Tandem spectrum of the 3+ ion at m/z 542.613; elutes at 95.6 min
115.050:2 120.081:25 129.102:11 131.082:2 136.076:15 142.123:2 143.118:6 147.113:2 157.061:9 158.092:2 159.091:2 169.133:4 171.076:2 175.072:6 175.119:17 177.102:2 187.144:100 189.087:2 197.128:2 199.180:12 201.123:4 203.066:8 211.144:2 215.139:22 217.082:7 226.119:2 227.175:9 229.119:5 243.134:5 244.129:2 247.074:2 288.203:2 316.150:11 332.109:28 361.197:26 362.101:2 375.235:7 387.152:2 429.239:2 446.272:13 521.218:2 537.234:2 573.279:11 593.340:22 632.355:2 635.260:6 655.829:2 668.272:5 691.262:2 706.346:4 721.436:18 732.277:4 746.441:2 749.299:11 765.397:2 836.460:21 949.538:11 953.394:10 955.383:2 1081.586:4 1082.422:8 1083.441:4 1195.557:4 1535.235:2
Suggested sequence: TLTDDMLDKFASIR
Match confidence: 99%
Alternative assignments: none found
Modifications: none | Elemental formula: C70H116N18O24S | Monoisotopic mass: 1624.8131 Da | Matched intensity: 59% | Bond coverage: 10 of 13 | Source protein: Protein diaphanous homolog 3 (DIAPH3, Q9NSV4) | Position in protein: 66-79 | Protein's organism: Homo sapiens
Fragment matches:
115.050 2 none
120.081 25 imm. F
129.102 11 none
131.082 2 none
136.076 15 none
142.123 2 none
143.118 6 none
147.113 2 none
157.061 9 none
158.092 2 y1-NH3
159.091 2 none
169.133 4 none
171.076 2 none
175.072 6 none
175.119 17 y1
177.102 2 none
187.144 100 a2
189.087 2 int(TD-CO)
197.128 2 b2-H2O
199.180 12 none
201.123 4 int(SI)
203.066 8 none
211.144 2 none
215.139 22 b2
217.082 7 int(TD)
226.119 2 none
227.175 9 none
229.119 5 int(LD)
243.134 5 none
244.129 2 int(DK)
247.074 2 int(DM)
288.203 2 y2
316.150 11 none
332.109 28 int(TDD)
361.197 26 none
362.101 2 int(DDM)
375.235 7 y3
387.152 2 none
429.239 2 none
446.272 13 y4
521.218 2 none
537.234 2 none
573.279 11 none
593.340 22 y5
632.355 2 none
635.260 6 none
655.829 2 y11 2+
668.272 5 none
691.262 2 none
706.346 4 y12 2+
721.436 18 y6
732.277 4 none
746.441 2 none
749.299 11 none
765.397 2 none
836.460 21 y7
949.538 11 y8
953.394 10 none
955.383 2 none
1081.586 4 none
1082.422 8 none
1083.441 4 none
1195.557 4 none
1535.235 2 none

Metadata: The sample was taken from Homo sapiens. Recorded for this sample: material: cultured cells; fraction: HILIC fraction 11. Enzymatic digestion was performed using trypsin. Peptides were fragmented with HCD.